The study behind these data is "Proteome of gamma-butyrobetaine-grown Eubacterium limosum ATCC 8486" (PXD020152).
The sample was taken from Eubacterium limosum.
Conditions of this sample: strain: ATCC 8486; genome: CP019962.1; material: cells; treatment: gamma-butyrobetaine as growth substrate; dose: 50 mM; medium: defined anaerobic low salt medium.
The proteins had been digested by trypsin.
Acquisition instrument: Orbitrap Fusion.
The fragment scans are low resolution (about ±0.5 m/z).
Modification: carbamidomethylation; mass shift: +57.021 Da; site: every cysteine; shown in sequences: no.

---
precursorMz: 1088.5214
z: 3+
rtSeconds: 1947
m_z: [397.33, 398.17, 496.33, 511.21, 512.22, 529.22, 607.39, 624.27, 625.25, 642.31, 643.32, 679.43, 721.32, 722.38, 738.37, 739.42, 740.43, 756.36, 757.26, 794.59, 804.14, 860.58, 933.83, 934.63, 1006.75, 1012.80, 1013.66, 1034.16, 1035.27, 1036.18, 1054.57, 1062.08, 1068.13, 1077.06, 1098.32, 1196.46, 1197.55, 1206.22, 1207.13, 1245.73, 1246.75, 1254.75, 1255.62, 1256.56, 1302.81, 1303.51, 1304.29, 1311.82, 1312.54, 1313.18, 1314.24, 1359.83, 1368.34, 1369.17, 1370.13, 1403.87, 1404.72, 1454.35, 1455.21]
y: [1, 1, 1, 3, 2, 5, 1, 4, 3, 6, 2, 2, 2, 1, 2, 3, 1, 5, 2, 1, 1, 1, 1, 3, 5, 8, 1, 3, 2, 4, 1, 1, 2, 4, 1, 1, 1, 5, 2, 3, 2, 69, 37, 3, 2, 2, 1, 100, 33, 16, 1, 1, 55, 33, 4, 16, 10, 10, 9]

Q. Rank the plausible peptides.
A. LDQTAINPSEQSIFITHGDCLEDAQYVAK (99%)

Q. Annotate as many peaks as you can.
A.
511.21	b5-H2O
529.22	b5
624.27	b6-H2O
642.31	b6
643.32	b6 isotope
738.37	b7-H2O
739.42	b7-NH3
740.43	b7-NH3 isotope
756.36	b7
757.26	b7 isotope
1012.80	y27^3
1034.16	y18^2
1206.22	y21^2
1245.73	y22-H2O^2
1254.75	y22^2
1302.81	y23-H2O^2
1311.82	y23^2
1368.34	y24^2 or y12
1403.87	y25^2
1454.35	y26^2

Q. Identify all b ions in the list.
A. b5, b6 and b7.

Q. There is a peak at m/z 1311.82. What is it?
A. The peak at m/z 1311.82 belongs to y23^2, i.e. the last 23 residues (NPSEQSIFITHGDCLEDAQYVAK), charge 2+.

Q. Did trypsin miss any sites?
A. No missed cleavages.

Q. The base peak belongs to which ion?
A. That peak, m/z 1311.82, is y23^2: the last 23 residues (NPSEQSIFITHGDCLEDAQYVAK), charge 2+.